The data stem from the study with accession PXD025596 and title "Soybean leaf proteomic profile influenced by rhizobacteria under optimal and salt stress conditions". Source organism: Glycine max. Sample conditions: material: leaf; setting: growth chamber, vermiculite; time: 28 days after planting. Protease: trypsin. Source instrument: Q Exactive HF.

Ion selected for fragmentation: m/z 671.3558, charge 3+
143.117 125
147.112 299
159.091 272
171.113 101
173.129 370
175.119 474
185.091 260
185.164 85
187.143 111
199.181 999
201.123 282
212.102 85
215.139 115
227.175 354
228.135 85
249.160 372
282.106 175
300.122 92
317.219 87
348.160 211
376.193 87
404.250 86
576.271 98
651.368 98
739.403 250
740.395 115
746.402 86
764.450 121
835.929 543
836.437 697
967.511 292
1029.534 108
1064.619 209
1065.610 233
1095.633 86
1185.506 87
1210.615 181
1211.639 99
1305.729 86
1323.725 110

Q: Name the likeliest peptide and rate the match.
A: ILDPSYLDKEVSTFSGLK
How sure: confident, 99%

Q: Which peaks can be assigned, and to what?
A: 147.112: y1; 199.181: a2; 227.175: b2; 317.219: y3; 404.250: y4; 576.271: int. PSYLD; 739.403: y7; 835.929: y15^2; 836.437: y15^2 M+1; 967.511: y9; 1210.615: y11; 1305.729: y12-H2O; 1323.725: y12

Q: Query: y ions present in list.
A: y1, y3, y4, y7, y9, y11, y12 and y15.